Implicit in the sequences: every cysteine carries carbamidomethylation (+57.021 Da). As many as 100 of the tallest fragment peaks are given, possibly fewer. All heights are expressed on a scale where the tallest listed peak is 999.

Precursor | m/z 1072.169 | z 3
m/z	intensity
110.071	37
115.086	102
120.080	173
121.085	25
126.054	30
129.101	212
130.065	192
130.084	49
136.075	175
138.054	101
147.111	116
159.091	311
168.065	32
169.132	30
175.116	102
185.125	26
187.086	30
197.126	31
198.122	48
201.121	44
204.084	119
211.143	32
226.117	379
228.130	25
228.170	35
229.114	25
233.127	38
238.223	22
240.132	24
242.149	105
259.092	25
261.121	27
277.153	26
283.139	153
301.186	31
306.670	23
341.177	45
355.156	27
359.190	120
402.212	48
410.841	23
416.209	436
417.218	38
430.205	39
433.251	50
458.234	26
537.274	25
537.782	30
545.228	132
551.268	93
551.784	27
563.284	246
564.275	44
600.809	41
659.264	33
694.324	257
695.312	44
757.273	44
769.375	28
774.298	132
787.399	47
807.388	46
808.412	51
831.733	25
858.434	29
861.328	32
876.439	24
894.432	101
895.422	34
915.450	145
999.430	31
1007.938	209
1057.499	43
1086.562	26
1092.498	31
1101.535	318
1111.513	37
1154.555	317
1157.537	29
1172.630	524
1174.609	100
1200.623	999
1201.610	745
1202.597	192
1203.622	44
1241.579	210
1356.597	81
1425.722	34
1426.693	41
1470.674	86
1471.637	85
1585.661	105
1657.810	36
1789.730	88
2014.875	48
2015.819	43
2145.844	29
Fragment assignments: 147.11 [y1 +K] | 359.19 [y3 +PD] | 416.21 [y4 +G] | 563.28 [y5 +F] | 694.32 [y6 +M] | 807.39 [y7 +I] | 894.43 [y8 +S] | 1057.50 [y9 +Y] | 1154.56 [y10 +P] | 1241.58 [y11 +S] | 1356.60 [y12 +D] | 1470.67 [y13 +N] | 1585.66 [y14 +D] | 1789.73 [y16 +GF] | 2014.88 [y18 +PQ] | 1007.94 [y18²⁺] | 277.15 [b2 +YL] | 433.25 [b3 +R] | 787.40 [b6 +PQE] | 858.43 [b7 +A] | 915.45 [b8 +G] | 458.23 [b8²⁺] | 1101.54 [b9 +W] | 551.27 [b9²⁺] | 1200.62 [b10 +V] | 600.81 [b10²⁺] | 1425.72 [b12 +PQ] | 129.10 [y1-H2O] | 130.08 [y1-NH3] | 341.18 [y3-H2O] | 876.44 [y8-H2O] | 999.43 [y18-NH3²⁺] | 169.13 [int(VP-CO)] | 197.13 [int(VP)] | 198.12 [int(PQ-CO)] | 201.12 [int(SI)] | 226.12 [int(PQ)] | 233.13 [int(PY-CO)] | 261.12 [int(PY)] | 283.14 [int(PQG)] | 355.16 [int(PQE)] | 430.21 [int(PQGF)] | 545.23 [int(PQGFD)] | 120.08 [immonium F] | 136.08 [immonium Y] | 159.09 [immonium W] | 121.09 [immonium F iso1]
Proposed sequence: YLRPQEAGWVPQGFDNDSPYSIMFGPDK (99%)
Theoretical neutral mass: 3213.4866 Da; Backbone bonds with an ion: 21 of 27; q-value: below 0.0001; Precursor neutral mass: 3213.485 Da

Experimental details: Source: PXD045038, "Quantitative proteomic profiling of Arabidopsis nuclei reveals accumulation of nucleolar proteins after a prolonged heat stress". This sample is of Arabidopsis thaliana origin. Protein digestion was performed with trypsin. The instrument was Q Exactive Plus.